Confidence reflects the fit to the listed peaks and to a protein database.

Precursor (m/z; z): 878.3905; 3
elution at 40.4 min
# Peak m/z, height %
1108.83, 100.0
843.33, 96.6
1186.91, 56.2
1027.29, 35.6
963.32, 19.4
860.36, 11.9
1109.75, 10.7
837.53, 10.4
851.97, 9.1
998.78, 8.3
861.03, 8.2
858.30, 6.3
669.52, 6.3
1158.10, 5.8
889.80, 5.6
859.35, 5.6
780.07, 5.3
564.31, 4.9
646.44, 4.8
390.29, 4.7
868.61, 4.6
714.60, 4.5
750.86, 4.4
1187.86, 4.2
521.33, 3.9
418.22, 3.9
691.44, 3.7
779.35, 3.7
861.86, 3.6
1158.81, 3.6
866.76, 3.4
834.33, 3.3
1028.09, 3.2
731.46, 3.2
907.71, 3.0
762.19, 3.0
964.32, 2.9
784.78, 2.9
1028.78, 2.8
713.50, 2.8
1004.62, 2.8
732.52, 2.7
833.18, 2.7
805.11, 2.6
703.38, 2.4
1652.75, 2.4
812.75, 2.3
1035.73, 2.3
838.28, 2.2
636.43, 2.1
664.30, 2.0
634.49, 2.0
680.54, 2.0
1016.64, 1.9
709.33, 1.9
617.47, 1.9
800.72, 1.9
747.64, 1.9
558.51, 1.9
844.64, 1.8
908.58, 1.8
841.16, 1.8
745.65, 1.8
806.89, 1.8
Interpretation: TC[Carbamidomethyl]GVYGAFGYGYPYRLEDGGSSEK
Confidence: 99%
Modified residues: carbamidomethylation on C2 | Error: -1.6 ppm | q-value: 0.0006 | From protein: Fructosamine kinase FrlD (frlD, O32153) | Organism: Bacillus subtilis
Fragment annotation: 1108.83 y20²⁺, 1186.91 y22²⁺, 1027.29 y19²⁺, 963.32 y17²⁺, 851.97 y15-H2O²⁺, 998.78 y18²⁺, 861.03 y15²⁺, 669.52 y12²⁺, 1158.10 y21²⁺, 564.31 y6, 750.86 y13²⁺, 418.22 b4, 1035.73 b18²⁺, 838.28 b8-H2O, 709.33 b7

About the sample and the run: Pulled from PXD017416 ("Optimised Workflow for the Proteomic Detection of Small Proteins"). Species: Bacillus subtilis subsp. subtilis str. 168. Digestion of the proteins employed trypsin. Fragmentation by CID. The fragment scans are low resolution (about ±0.5 m/z).